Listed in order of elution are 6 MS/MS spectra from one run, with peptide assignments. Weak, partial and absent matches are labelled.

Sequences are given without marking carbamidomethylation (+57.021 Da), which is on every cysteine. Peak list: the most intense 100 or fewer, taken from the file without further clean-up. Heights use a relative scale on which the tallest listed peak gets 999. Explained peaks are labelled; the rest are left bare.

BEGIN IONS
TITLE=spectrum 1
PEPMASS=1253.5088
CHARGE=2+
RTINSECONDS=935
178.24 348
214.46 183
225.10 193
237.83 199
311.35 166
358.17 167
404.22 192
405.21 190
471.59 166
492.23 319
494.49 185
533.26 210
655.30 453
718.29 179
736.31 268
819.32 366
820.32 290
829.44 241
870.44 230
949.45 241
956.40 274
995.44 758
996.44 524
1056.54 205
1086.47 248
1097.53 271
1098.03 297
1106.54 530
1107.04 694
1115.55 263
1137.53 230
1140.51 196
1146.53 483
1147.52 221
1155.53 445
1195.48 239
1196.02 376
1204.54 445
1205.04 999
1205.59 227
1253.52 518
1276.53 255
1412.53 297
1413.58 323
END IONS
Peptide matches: unassigned

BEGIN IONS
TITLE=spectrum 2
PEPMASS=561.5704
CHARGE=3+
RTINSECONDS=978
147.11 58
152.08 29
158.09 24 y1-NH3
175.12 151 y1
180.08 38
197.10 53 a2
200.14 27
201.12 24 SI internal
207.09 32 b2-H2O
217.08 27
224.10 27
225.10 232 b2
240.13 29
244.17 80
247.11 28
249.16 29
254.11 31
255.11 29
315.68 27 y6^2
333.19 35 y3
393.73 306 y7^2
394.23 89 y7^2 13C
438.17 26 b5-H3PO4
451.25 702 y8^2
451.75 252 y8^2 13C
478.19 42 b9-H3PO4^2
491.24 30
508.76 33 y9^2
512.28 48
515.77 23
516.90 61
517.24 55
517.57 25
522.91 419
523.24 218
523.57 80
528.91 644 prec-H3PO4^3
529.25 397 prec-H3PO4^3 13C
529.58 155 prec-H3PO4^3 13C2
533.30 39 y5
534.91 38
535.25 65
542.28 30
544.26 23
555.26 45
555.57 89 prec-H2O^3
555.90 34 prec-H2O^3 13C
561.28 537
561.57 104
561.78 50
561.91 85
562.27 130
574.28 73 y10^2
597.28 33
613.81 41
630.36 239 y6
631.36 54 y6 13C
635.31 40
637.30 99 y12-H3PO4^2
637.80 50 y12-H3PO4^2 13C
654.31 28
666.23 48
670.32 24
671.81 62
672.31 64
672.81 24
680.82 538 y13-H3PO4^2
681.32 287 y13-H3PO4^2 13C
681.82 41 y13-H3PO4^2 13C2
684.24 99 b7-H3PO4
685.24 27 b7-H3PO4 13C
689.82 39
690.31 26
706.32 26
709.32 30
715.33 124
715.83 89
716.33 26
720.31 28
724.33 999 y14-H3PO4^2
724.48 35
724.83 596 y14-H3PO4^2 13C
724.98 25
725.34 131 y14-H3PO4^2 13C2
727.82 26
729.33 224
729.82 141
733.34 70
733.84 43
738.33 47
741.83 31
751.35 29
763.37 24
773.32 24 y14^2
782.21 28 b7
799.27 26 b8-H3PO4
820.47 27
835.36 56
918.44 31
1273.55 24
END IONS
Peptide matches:
1. HSSGS[Phospho]MDDRPSISAR, strong
Formula: C62H104N23O28PS; Species: Mus musculus; Order not shown by the fragments: S3-S5, S11-I12, S13-A14

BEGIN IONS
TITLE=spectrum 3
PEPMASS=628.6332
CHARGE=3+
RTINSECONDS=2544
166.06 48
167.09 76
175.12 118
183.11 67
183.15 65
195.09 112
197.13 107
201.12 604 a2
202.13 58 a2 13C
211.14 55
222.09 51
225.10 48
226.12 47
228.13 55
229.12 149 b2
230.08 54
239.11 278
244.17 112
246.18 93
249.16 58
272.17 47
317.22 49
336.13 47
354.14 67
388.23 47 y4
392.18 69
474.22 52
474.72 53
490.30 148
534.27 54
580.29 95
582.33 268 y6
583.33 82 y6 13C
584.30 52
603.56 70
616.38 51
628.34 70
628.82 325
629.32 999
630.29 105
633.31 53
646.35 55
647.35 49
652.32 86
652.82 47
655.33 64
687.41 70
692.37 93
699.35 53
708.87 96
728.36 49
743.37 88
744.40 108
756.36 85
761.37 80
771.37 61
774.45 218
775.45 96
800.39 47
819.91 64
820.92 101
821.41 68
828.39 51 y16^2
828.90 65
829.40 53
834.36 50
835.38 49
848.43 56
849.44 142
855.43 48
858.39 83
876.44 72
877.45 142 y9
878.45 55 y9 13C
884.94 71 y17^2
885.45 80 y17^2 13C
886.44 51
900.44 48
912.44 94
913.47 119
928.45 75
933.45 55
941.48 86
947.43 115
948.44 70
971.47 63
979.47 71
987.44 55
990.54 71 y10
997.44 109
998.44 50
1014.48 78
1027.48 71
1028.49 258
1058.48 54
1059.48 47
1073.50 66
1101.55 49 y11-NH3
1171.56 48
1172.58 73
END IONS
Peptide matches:
1. DLDGSYDQLTGHPPGPSK, strong
Formula: C81H122N22O30; Species: Mus musculus; Order not shown by the fragments: D3-Q8, T10-H12, G15-K18
Likely also present: THDLYIQSHISENREEIEAVK, charge 4, m/z 628.57; its peaks: b2 at 239.11, y2 at 246.18, y3 at 317.22, b3 at 354.14, b5 at 630.29, b6 at 743.37

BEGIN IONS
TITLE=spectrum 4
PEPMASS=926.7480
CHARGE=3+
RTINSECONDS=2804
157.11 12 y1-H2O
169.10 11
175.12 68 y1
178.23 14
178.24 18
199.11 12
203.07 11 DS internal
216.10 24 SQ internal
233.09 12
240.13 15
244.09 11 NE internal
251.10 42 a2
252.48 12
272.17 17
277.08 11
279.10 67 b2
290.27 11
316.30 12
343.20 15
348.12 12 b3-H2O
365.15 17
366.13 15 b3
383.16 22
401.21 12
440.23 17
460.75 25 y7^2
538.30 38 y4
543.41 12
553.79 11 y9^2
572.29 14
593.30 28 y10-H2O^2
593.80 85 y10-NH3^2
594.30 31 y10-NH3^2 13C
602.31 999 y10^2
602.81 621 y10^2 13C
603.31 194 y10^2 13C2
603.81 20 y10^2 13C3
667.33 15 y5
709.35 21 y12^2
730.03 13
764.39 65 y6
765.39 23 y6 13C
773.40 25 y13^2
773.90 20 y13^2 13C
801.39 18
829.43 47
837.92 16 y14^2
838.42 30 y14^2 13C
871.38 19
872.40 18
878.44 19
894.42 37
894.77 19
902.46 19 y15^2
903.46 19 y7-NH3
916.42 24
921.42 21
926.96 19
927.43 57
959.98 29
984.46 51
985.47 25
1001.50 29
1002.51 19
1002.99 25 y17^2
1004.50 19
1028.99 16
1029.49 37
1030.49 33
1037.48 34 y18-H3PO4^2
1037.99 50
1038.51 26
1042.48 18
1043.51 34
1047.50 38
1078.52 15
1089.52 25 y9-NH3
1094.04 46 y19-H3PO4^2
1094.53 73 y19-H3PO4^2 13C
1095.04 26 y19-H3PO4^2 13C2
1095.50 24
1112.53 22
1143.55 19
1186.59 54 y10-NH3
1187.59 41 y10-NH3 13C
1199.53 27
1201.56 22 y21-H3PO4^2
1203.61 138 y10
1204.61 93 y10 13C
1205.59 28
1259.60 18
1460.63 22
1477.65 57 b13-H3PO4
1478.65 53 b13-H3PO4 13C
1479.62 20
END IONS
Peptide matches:
1. YDSQLS[Phospho]SNEEKVDPGERPESYLR, strong
2. YDSQLSS[Phospho]NEEKVDPGERPESYLR, very weak
Formula: C114H177N32O47P; Species: Mus musculus; Order not shown by the fragments: Y1-D2, Q4-S6, S7-N8, V12-D13, G15-E16, S20-L22

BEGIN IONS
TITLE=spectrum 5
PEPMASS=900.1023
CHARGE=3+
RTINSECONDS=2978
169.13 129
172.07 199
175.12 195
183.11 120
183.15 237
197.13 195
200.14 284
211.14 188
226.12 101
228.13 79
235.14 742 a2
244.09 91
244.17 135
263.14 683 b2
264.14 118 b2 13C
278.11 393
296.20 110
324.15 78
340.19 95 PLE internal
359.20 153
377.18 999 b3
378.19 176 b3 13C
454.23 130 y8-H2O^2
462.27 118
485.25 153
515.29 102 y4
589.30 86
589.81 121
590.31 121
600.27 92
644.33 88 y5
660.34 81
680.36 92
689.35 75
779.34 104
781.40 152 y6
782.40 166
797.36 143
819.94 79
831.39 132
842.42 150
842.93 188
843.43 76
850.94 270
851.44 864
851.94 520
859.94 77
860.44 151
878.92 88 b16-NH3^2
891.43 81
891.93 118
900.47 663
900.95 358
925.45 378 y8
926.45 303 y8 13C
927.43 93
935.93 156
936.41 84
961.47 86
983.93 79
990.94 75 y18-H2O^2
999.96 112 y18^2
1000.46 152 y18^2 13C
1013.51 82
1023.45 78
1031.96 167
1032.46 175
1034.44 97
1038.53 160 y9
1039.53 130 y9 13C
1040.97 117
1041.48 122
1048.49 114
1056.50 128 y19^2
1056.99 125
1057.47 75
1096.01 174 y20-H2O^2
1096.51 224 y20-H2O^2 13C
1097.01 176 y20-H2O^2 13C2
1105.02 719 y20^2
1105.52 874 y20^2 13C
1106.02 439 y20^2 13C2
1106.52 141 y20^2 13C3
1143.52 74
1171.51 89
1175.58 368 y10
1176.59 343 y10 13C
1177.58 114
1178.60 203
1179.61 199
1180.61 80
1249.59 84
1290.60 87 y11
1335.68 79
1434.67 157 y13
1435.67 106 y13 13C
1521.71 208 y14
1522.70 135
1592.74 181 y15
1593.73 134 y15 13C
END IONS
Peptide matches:
1. VYNIPLENYASGSDHLGSHERPDK, very strong
Formula: C117H176N34O40; Species: Mus musculus; Order not shown by the fragments: V1-Y2, E7-Y9, G12-S13, G17-S18, R21-K24

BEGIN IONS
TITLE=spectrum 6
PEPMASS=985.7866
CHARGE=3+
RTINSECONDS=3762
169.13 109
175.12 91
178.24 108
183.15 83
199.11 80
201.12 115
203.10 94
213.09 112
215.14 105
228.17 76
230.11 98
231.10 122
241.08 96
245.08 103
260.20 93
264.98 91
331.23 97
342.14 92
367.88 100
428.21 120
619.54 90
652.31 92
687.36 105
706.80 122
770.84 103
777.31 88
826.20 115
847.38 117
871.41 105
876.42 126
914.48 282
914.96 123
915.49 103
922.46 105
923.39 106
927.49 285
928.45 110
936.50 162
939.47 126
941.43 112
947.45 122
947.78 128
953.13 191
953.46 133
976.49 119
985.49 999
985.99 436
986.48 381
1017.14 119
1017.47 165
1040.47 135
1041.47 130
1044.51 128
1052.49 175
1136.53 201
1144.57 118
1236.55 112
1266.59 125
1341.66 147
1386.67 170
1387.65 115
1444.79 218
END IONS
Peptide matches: no confident match

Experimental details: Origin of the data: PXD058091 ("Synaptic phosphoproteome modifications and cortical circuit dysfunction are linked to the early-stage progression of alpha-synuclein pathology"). The sample was prepared from Mus musculus. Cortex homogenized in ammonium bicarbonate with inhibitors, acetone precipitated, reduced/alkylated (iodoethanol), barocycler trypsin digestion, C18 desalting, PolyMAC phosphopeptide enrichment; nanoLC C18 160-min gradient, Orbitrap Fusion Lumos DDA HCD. Sample conditions: strain: C57; material: sensorimotor cortex homogenate; treatment: alpha-synuclein preformed fibrils; time: 3 months post-injection; extract: phosphopeptide enrichment (PolyMAC). Proteins were digested with trypsin. Instrument: Orbitrap Fusion Lumos, HCD.